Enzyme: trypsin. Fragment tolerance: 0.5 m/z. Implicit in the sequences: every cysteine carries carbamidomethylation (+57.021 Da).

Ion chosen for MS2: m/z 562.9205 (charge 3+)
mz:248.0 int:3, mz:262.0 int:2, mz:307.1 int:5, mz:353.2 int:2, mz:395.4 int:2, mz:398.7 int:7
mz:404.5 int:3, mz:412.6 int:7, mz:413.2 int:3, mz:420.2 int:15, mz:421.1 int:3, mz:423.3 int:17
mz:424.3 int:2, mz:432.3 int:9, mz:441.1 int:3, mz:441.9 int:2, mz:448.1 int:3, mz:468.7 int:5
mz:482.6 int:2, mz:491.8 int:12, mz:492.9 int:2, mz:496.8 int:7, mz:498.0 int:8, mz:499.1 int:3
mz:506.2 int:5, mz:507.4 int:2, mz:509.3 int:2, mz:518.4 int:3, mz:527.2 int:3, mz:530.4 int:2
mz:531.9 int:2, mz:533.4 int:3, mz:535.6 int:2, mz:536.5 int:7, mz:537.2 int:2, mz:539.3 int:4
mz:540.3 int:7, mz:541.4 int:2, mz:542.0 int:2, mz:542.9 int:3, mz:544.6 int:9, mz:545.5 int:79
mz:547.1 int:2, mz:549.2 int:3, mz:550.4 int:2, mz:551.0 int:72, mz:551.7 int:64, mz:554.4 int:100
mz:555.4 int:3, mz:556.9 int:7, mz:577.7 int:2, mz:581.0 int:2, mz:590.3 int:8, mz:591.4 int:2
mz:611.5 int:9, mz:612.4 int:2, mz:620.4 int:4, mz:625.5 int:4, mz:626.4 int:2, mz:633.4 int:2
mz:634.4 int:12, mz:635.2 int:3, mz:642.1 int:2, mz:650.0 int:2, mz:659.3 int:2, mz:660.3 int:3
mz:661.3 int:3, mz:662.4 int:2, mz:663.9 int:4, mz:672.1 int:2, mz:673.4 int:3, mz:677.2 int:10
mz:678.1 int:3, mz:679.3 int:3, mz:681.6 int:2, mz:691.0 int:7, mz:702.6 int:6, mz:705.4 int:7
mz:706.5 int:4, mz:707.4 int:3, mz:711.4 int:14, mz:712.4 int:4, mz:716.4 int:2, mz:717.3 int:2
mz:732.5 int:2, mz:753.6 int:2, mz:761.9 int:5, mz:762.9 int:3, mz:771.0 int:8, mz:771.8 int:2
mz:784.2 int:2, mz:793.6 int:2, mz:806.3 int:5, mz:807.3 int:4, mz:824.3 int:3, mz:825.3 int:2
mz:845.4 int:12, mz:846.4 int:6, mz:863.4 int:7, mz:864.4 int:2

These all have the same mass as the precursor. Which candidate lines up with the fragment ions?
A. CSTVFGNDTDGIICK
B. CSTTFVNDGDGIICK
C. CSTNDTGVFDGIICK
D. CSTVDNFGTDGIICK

Choose D, CSTVDNFGTDGIICK. In terms of matched b and y ions, the counts are 12 for A, 9 for B, 11 for C and 15 for D.

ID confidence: 0.99
Peak identities: 307.1 y2, 420.2 y3, 533.4 y4, 590.3 y5, 705.4 y6, 806.3 y7, 863.4 y8, 248.0 b2, 448.1 b4, 677.2 b6, 824.3 b7, 491.8 b9^2, 634.4 b12^2, 771.0 b14^2, 845.4 y8-H2O, 423.3 y8-H2O^2, 711.4 y13-H2O^2, 432.3 y8^2 or b8-H2O^2, 421.1 y3 isotope, 591.4 y5 isotope, 678.1 b6 isotope, 706.5 y6 isotope, 864.4 y8 isotope